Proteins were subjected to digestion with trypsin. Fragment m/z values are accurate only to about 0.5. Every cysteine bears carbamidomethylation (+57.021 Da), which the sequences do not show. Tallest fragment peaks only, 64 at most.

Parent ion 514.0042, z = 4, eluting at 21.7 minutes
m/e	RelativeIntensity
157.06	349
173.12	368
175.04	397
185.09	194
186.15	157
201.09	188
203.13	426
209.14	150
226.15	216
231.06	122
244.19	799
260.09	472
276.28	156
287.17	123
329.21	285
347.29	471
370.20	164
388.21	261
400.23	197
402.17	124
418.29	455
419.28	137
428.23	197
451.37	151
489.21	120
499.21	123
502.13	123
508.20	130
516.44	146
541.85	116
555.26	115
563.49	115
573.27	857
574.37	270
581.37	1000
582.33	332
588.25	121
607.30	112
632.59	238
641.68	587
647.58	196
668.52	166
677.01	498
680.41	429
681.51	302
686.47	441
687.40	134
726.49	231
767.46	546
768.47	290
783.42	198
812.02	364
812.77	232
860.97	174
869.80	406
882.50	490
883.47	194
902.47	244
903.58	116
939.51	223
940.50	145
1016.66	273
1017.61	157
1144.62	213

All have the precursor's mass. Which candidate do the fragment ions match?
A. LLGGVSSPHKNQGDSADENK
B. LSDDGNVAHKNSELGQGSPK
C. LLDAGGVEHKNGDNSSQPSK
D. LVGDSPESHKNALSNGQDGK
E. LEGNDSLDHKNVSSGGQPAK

B, sequence LSDDGNVAHKNSELGQGSPK. Matched b and y ions by option: 6 for A, 20 for B, 4 for C, 3 for D and 5 for E.

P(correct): 99%
Interpreted peaks: 173.12 a2 | 201.09 b2 | 226.15 y2-H2O | 244.19 y2 | 287.17 y6++ | 370.20 y4-H2O | 388.21 y4 | 428.23 y12+++ | 516.44 y5 | 541.85 y16+++ | 555.26 y6-H2O | 573.27 y6 | 574.37 y6 13C | 641.68 y12++ | 647.58 y19+++ | 677.01 y13++ | 686.47 y7 | 687.40 y7 13C | 726.49 y14++ | 783.42 y15++ | 812.02 y16++ | 869.80 y17++ | 902.47 y9 | 903.58 y9 13C | 1016.66 y10 | 1017.61 y10 13C | 1144.62 y11